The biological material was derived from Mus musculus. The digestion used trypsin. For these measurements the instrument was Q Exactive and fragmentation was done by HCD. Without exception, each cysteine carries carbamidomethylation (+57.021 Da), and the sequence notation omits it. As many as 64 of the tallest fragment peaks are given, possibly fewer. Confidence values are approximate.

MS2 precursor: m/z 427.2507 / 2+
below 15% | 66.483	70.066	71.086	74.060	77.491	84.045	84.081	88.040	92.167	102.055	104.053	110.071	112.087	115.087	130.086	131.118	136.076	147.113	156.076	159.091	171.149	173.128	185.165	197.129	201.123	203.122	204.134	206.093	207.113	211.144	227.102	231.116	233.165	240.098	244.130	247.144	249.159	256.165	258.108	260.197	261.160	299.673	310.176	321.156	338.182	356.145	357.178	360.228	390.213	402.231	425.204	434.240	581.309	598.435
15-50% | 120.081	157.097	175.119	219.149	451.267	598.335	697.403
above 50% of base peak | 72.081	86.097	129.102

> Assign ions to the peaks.
72.081 [imm(V)], 129.102 [a(2)], 86.097 [imm(L/I)], 598.335 [y(4)], 120.081 [imm(F)], 157.097 [b(2)], 697.403 [y(5)], 451.267 [y(3)], 175.119 [y(1)], 219.149 [int(VF-CO)], 338.182 [y(2)], 256.165 [b(3)], 136.076 [imm(Y)], 321.156 [y(2)-NH3], 247.144 [int(VF)], 233.165 [int(FL-CO)], 261.160 [int(FL)], 434.240 [y(3)-NH3], 112.087 [imm(R-NH3)], 360.228 [int(VFL)], 581.309 [y(4)-NH3], 299.673 [y(4)++]

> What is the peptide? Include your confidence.
GVVFLYR
Conf.: 98%

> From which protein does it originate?
Brevican core protein (Bcan, Q61361), residues 155 to 161.

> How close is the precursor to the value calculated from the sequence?
Against the calculated m/z of 427.2502, the error is +1.3 ppm.

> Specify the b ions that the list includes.
b2 and b3.

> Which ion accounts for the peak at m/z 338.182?
At m/z 338.182: y(2), corresponding to the last 2 residues (YR), charge 1+.